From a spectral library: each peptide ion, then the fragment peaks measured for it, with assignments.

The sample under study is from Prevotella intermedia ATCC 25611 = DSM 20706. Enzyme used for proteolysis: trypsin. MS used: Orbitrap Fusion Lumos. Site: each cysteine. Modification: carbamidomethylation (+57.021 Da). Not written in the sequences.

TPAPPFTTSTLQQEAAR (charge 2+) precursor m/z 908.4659
120.0802   37 = immonium F
126.0543   29
129.1022   30
141.1018   29 = PA-CO internal
147.1124   31
169.0970   41 = PA internal
171.1126   76 = a2
175.1186   47 = y1
199.1073   94 = b2
217.1333   43 = PF-CO internal
237.1230   32
245.1275   44 = PF internal
252.1341   111 = b3-H2O
270.1450   64 = b3
317.1923   32 = y3
319.5875   29
342.1810   33 = PPF internal
367.1964   31 = b4
463.1689   30
533.2486   30
574.2937   28 = y5
607.9012   30
725.3712   71 = y13²⁺
764.8914   71 = y14-H2O²⁺
773.8959   1000 = y14²⁺
815.4331   57 = y7
836.5721   30
848.4038   744
912.3139   41
916.4791   45 = y8
1003.5156   137 = y9
1072.3905   30
1104.5625   143 = y10
1190.4458   31
1205.6072   198 = y11
1352.6829   83 = y12
1449.7291   324 = y13
1546.7819   189 = y14
1615.1681   33
1617.8069   78 = y15
Assignment confidence: 99%

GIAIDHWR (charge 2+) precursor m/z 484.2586
84.0806   29
86.0935   25
86.0962   268 = immonium L/I
101.0708   26
110.0712   58 = immonium H
112.0868   26 = immonium R-NH3
120.0808   52
129.1022   61
136.0756   65
143.1178   1000 = a2
147.1127   43
157.1336   186 = IA-CO internal
159.0914   27 = immonium W
162.0915   38
171.1128   457 = b2
173.1285   27
175.1190   145 = y1
178.2451   46
185.1284   68 = IA internal
197.1285   54
207.1130   29
233.1285   80
242.1501   281 = b3
249.6321   64
253.0936   34 = DH internal
300.1558   33 = AID internal
307.1459   107 = y4²⁺
361.1983   128 = y2
363.6871   121 = y5²⁺
399.2065   306 = y6²⁺
455.7478   33 = y7²⁺
466.7393   35
498.2572   484 = y3
613.2838   498 = y4
707.3840   60
726.3676   290 = y5
733.3973   32
779.3938   23 = y6-H2O
780.3857   46 = y6-NH3
797.4045   792 = y6
Assignment confidence: 99%

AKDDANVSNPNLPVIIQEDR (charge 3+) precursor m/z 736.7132
129.1021   54
169.1335   82 = PV-CO internal
175.1189   62 = y1
184.1081   30 = NP-CO internal
185.1648   47 = VI-CO internal
197.1284   94 = PV internal
212.1030   174 = NP internal
213.1598   30 = VI internal
280.1656   22
290.1463   35 = y2
310.2126   49 = LPV internal
325.1872   52 = PNL internal
419.1886   22 = y3
485.2721   113 = y8²⁺
515.2093   20
547.2469   90 = y4
555.2474   24 = b11-NH3²⁺
611.7906   19 = b12-NH3²⁺
615.2740   30 = b6
620.3024   45 = b12²⁺
660.3313   193 = y5
714.3413   61 = b7
773.4152   266 = y6
801.3743   38 = b8
872.4838   118 = y7
880.3797   21
881.3668   20
888.5045   51
889.5077   56
897.4072   21 = b9-H2O
898.3929   47 = b9-NH3
915.4159   183 = b9
952.5101   21 = y8-NH3
969.5361   1000 = y8
1082.6193   67 = y9
1101.6566   38
1126.5117   99 = b11
1222.5752   29 = b12-NH3
1239.5947   81 = b12
1293.7150   22 = y11
Assignment confidence: 99%

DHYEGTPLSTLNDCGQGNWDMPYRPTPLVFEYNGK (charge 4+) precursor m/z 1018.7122
178.2456   236
183.1494   88
204.1342   146 = y2
253.0934   351 = b2
301.1508   102 = y3-NH3
318.1773   197 = y3
391.6599   152 = b7-H2O²⁺
400.6648   161 = b7²⁺
416.1566   302 = b3
457.7097   89
481.2406   272 = y4
533.2361   92
545.1990   191 = b4
602.2223   126 = b5
610.2848   139 = y5
685.2581   520 = b6-H2O
703.2687   1000 = b6
757.3525   218 = y6
840.9407   323 = y14²⁺
856.4202   94 = y7
906.4607   173 = y15²⁺
913.4055   364 = b8
963.9747   84 = y16²⁺
982.4252   166 = b9-H2O
1000.4284   102 = b9
1057.0114   102 = y17²⁺
1065.4641   155
1066.5624   127 = y9
1083.4749   256 = b10-H2O
1101.4867   149 = b10
1134.5414   120
1142.5482   401 = y19²⁺
1198.5698   109
1227.0703   104
1235.0857   216 = y21²⁺
1264.6554   125 = y11
1315.1073   105 = y22²⁺
1372.6163   127 = y23²⁺
1429.6385   153 = y24²⁺
1680.8739   186 = y14
Assignment confidence: 99%

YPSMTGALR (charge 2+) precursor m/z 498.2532
86.0961   72 = immonium L/I
104.0526   21 = immonium M
110.0712   31
129.1021   26
136.0755   503 = immonium Y
143.0814   16
147.0439   22
147.1127   15
157.0970   97 = PS-CO internal
158.0925   14 = y1-NH3
167.0814   30 = PS-H2O internal
175.1189   81 = y1
185.0920   147 = PS internal
191.0847   23
217.1336   25
233.1285   209 = a2
252.1093   23
261.1235   157 = b2
266.1245   20
271.1768   21 = y2-NH3
298.1223   48 = PSM-H2O internal
316.1329   35 = PSM internal
330.1451   23 = b3-H2O
348.1558   58 = b3
359.1897   51 = y7-H2O²⁺
359.2401   18 = y3
380.1678   28
407.7160   74 = y8-H2O²⁺
416.2619   177 = y4
416.7213   704 = y8²⁺
517.3094   366 = y5
539.2137   29
648.3502   344 = y6
717.3714   68 = y7-H2O
725.2919   60
735.3821   1000 = y7
745.3665   64
814.4215   24 = y8-H2O
832.4349   321 = y8
895.3983   37
Assignment confidence: 99%